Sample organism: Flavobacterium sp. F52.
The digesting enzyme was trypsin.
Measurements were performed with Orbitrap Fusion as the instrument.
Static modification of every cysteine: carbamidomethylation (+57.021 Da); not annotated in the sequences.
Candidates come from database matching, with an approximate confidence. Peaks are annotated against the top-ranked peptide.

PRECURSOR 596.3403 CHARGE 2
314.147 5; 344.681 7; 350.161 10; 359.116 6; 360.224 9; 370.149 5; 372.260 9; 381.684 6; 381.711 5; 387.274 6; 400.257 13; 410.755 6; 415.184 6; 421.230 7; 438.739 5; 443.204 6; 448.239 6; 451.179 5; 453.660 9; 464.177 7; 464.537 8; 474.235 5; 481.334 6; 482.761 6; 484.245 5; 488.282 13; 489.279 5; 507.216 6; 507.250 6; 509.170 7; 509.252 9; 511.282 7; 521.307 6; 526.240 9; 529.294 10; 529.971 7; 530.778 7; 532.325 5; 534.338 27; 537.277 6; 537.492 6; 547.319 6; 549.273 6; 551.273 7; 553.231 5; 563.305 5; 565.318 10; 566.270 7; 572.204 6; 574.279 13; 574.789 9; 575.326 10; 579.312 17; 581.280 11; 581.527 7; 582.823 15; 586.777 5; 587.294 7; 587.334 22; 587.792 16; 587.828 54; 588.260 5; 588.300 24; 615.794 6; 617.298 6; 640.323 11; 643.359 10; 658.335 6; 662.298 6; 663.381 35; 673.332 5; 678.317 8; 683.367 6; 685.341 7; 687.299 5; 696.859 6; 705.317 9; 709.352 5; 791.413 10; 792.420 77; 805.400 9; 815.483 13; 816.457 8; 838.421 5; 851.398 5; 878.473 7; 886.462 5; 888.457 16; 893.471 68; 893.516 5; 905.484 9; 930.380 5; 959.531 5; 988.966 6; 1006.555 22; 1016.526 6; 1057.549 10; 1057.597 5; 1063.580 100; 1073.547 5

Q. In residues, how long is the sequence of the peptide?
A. 10 residues.

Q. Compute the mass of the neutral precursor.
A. The value is 1190.666 Da, the product of (m/z − 1.00728) and 2.

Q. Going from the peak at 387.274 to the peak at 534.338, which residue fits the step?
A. The observed gap, 147.064, agrees with the residue mass of phenylalanine (F), 147.068.

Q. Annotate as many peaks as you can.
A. {"387.274": "y3 +VLR", "534.338": "y4 +F", "663.381": "y5 +E", "792.420": "y6 +E", "893.471": "y7 +T", "1006.555": "y8 +L", "1063.580": "y9 +G", "400.257": "b4", "529.294": "b5 +E", "658.335": "b6 +E", "805.400": "b7 +F", "511.282": "b5-H2O", "640.323": "b6-H2O", "886.462": "b8-H2O", "372.260": "a4", "587.334": "precursor-H2O^2+", "587.828": "precursor-NH3^2+"}

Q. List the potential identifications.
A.
1. KGLTEEFVLR: 99%

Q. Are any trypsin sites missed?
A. Yes; the enzyme missed 1, after K1.